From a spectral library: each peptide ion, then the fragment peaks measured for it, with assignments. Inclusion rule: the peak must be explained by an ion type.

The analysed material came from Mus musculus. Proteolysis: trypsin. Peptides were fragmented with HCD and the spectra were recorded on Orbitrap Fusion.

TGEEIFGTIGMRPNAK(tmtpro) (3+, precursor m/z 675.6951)
<pre>
- 102.0554 (89) immonium E;
- 120.0814 (87) immonium F;
- 159.0773 (225) b2;
- 270.1098 (75) b3-H2O;
- 288.1210 (160) b3;
- 298.1050 (47) int. GEE-H2O;
- 305.2164 (162) tag ion;
- 316.1155 (93) int. GEE;
- 399.1524 (50) b4-H2O;
- 417.1644 (181) b4;
- 451.3234 (434) y1;
- 539.3146 (133) y7++;
- 595.8548 (53) y8++;
- 733.4573 (110) y4;
- 739.4198 (48) y11-H2O++;
- 748.4273 (999) y11++;
- 804.9695 (201) y12++;
- 869.4886 (85) y13++;
- 1060.5885 (59) y7-NH3
</pre>
Certainty: 99%

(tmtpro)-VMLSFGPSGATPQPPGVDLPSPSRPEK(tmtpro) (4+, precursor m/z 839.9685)
<pre>
- 120.0811 (95) immonium F;
- 305.2148 (85) tag ion;
- 326.1731 (122) int. DLP;
- 380.1941 (44) int. QPPG;
- 398.2039 (70) int. ATPQ;
- 404.2844 (128) b1;
- 451.3219 (233) y1;
- 466.2325 (99) int. PPGVD;
- 535.3262 (144) b2;
- 561.6524 (42) y13+++;
- 580.3648 (41) y2;
- 594.0046 (441) y14+++;
- 601.3483 (99) y8++;
- 648.4088 (189) b3;
- 657.8911 (219) y9++;
- 715.4044 (48) y10++;
- 717.4320 (145) b4-H2O;
- 735.4436 (253) b4;
- 793.4489 (139) y12++;
- 841.9764 (232) y13++;
- 864.4993 (108) b5-H2O;
- 881.4962 (48) y14-H2O++;
- 882.5077 (150) b5;
- 890.5029 (999) y14++;
- 939.5325 (285) b6;
- 946.0244 (81) y15-NH3++;
- 1003.0576 (164) y16++;
- 1201.6864 (138) y8;
- 1314.7740 (104) y9
</pre>
Certainty: 90%